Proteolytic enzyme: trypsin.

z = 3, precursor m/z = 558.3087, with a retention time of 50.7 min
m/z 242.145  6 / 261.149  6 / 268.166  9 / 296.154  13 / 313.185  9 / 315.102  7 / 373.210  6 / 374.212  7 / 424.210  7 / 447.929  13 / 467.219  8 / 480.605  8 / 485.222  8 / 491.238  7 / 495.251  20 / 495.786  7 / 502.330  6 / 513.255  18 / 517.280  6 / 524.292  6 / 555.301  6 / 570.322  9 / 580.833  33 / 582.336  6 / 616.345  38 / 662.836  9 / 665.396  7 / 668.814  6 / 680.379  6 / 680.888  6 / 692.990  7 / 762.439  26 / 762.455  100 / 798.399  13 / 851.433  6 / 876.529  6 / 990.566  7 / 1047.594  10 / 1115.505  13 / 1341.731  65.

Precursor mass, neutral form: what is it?
1671.904 Da [(m/z − 1.00728) × 3].

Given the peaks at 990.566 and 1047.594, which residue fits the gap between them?
Difference 57.028, in line with glycine (G) (residue mass 57.021).

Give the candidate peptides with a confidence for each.
1) EAIQAIGDIPYINKK (0.99)

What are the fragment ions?
313.185 internal-AIQ, 373.210 y6-NH3++, 495.251 b5-H2O, 495.786 y8++, 502.330 y4, 524.292 y9++, 580.833 y10++, 616.345 y11++, 665.396 y5, 680.379 y12++, 762.455 y6, 798.399 b8, 990.566 y8, 1047.594 y9, 1341.731 y12-H2O

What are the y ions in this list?
y4, y5, y6, y8, y9, y10, y11 and y12.

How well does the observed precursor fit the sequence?
m/z (calc) = 558.3138; error = -9.1 ppm.

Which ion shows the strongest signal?
The annotation at m/z 762.455 is y6, which stands for the last 6 residues (PYINKK), charge 1+.